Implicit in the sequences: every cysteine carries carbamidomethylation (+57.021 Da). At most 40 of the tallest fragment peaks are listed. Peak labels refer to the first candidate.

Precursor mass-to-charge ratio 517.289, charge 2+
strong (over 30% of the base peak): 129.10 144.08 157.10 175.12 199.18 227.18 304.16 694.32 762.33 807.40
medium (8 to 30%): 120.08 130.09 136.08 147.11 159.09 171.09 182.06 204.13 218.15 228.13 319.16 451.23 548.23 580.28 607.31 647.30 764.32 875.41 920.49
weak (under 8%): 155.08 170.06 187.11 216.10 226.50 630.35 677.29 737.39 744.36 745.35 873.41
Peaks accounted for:
| m/z | ion |
|---|---|
| 175.12 | y_1 +R |
| 304.16 | y_2 +E |
| 451.23 | y_3 +F |
| 580.28 | y_4 +E |
| 694.32 | y_5 +N |
| 807.40 | y_6 +L |
| 920.49 | y_7 +I |
| 227.18 | b_2 +LI |
| 677.29 | y_5-NH3 |
| 199.18 | a_2 |
| 228.13 | int LN |
| 120.08 | F immonium |
Candidate: LILNEFER
Match confidence: 0.99
Alternative assignments: nothing close
Formula: C47H76N12O14; Theoretical neutral mass: 1032.5604 Da; Matched intensity: 46%; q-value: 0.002; Stretches of unproven order: none

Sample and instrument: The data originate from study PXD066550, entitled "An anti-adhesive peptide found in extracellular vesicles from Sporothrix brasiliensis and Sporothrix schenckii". The sample under study is from Sporothrix sp. The protease here was trypsin. Run on Orbitrap Exploris 480, fragmented with HCD.